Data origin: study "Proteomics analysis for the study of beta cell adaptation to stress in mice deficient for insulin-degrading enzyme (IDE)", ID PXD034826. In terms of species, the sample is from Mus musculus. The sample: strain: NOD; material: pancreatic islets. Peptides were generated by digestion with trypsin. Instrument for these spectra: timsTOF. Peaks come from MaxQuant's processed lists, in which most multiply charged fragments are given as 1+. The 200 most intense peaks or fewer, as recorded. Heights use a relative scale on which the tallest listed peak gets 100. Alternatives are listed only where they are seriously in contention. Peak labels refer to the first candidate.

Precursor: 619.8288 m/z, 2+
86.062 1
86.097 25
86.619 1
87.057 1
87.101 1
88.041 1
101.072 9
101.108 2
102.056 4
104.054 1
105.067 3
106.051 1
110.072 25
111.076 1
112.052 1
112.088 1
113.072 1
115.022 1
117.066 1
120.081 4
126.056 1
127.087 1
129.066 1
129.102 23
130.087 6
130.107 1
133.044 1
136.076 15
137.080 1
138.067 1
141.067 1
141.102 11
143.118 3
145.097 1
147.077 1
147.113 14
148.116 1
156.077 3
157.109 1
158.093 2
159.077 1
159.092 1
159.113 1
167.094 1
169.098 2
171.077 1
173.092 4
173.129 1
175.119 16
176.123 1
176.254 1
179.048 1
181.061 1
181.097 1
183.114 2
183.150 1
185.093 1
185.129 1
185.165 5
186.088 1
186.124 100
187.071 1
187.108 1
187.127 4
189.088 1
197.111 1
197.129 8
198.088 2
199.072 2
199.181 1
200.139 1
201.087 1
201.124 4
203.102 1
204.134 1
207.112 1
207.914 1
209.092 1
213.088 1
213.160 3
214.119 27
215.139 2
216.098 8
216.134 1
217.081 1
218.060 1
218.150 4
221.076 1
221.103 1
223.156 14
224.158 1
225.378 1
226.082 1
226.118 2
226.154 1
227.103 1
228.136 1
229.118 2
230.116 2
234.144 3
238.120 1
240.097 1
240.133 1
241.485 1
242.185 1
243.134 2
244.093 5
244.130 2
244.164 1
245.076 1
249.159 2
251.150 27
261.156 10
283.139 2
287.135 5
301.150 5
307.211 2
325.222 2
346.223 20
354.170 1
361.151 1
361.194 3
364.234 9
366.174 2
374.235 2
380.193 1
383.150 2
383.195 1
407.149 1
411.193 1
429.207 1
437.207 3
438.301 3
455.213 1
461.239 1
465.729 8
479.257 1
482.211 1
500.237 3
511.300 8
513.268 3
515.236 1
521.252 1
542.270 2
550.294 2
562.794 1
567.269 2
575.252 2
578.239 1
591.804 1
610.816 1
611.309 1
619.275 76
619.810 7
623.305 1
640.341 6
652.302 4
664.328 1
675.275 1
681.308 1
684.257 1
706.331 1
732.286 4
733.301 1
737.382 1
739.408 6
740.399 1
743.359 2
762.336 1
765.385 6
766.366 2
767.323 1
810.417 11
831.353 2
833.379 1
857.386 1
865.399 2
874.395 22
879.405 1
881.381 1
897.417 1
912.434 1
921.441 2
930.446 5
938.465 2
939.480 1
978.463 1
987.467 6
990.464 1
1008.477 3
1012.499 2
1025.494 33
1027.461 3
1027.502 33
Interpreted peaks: 86.10: immonium L/I; 87.06: a1; 87.10: immonium L/I isotope; 101.07: immonium Q; 101.11: immonium K; 102.06: immonium E; 110.07: immonium H; 111.08: immonium H isotope; 129.10: y1-H2O; 130.09: y1-NH3; 130.11: y1-H2O isotope; 147.11: y1; 148.12: y1 isotope; 186.12: a2; 187.13: a2 isotope; 214.12: b2; 244.13: y2-NH3; 261.16: y2; 283.14: b3-H2O; 287.14: int(SQA); 301.15: b3; 366.17: int(VEH); 374.24: y3; 380.19: int(EHI); 411.19: b4-H2O; 429.21: b4; 461.24: y8-NH3^2; 500.24: b5; 511.30: y4; 513.27: y9^2; 610.82: precursor-H2O^2; 611.31: precursor-NH3^2; 623.31: y5-NH3; 640.34: y5; 739.41: y6
ID: [+57.0215]-GVSQAVEHINK - likely
Neutral mass: 1237.643 Da